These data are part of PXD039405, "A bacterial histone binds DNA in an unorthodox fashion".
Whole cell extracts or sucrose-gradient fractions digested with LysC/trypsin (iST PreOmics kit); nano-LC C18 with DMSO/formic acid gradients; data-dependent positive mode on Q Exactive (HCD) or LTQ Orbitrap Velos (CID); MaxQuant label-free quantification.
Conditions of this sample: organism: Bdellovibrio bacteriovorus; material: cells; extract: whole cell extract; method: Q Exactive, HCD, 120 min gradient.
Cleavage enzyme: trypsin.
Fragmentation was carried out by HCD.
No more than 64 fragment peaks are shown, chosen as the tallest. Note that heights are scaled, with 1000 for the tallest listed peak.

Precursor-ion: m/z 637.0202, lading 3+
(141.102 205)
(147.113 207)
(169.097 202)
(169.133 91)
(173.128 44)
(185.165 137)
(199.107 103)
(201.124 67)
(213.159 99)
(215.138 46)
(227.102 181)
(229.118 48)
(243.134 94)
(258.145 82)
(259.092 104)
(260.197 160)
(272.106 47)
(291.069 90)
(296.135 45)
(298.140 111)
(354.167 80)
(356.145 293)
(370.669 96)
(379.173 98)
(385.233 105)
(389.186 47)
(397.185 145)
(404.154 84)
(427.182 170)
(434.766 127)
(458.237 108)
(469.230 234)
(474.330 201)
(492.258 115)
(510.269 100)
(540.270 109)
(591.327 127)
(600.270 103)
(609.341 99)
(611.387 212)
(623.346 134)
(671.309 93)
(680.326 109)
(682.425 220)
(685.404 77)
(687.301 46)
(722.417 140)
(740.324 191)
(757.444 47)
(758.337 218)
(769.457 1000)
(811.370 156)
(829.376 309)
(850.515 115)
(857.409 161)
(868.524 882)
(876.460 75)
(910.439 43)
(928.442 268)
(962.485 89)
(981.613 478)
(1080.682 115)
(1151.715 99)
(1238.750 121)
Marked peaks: {"y1 +K": 147.113, "y2 +L": 260.197, "y4 +TL": 474.330, "y5 +H": 611.387, "y6 +A": 682.425, "y7 +S": 769.457, "y7++": 385.233, "y8 +V": 868.524, "y8++": 434.766, "y9 +I": 981.613, "y10 +V": 1080.682, "y11 +A": 1151.715, "y12 +S": 1238.750, "y13++ +M": 685.404, "b2 +AP": 169.097, "b3 +E": 298.140, "b4 +E": 427.182, "b5 +L": 540.270, "b6 +M": 671.309, "b7 +S": 758.337, "b8 +A": 829.376, "b9 +V": 928.442, "y8-H2O": 850.515, "b7-H2O": 740.324, "b8-H2O": 811.370, "b9-H2O": 910.439, "a2": 141.102, "VI-CO internal": 185.165, "PE-CO internal": 199.107, "VI internal": 213.159, "TL internal": 215.138, "PE internal": 227.102, "EL internal": 243.134, "SAV internal": 258.145, "EE internal": 259.092, "SAH internal": 296.135, "PEE internal": 356.145, "MSAV internal": 389.186, "SAHT internal": 397.185, "PEEL internal": 469.230, "PEELM internal": 600.270, "PEELMS internal": 687.301}
Best match: APEELMSAVIVSAHTLLK
Est. probability: 0.50
Could also be: APEELMSAVIVSAHTILK 0.50